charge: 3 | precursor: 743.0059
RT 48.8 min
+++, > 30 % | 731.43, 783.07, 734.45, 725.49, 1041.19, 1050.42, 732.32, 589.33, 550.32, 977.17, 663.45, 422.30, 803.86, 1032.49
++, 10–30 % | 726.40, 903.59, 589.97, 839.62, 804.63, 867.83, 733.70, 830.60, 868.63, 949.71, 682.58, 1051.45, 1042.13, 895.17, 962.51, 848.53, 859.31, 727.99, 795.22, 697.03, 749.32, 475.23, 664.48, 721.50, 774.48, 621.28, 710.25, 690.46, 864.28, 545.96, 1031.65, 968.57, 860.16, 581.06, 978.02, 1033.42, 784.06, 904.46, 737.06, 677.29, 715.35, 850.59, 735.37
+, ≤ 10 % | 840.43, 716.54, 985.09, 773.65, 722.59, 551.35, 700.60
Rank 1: EEAYQQDWSQNNALQFQK (confidence 0.99)
Chemical formula: C97H139N27O34
Calculated mass: 2225.9978 Da
Precursor error: -0.9 ppm
Share of listed intensity explained: 50%
Bond coverage: 15 of 17
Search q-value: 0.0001
From protein: Glutamate receptor ionotropic, NMDA 2A (Grin2a, P35436)
Protein positions: 1264-1281
Neutral mass: 2225.996 Da
Order taken from the database: Y4-Q5
Fragment assignments:
422.30  y3
475.23  b4-H2O
545.96  y9++
550.32  y4
551.35  y4 isotope
589.33  y10++
621.28  b5
663.45  y5
664.48  y5 isotope
682.58  y11++
690.46  b11++
734.45  y6
735.37  y6 isotope
749.32  b6
783.07  b13++
803.86  y13++
839.62  b14++
848.53  y7
864.28  b7
903.59  b15++
949.71  y15++
962.51  y8
977.17  b16++
985.09  y16++
1041.19  b17++
1050.42  b8
1051.45  b8 isotope

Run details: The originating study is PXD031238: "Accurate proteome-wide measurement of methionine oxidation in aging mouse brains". The sample was prepared from Mus musculus. The digesting enzyme was trypsin. How were the spectra acquired? On Orbitrap Fusion Lumos, using CID. The fragment scans are low resolution (about ±0.5 m/z).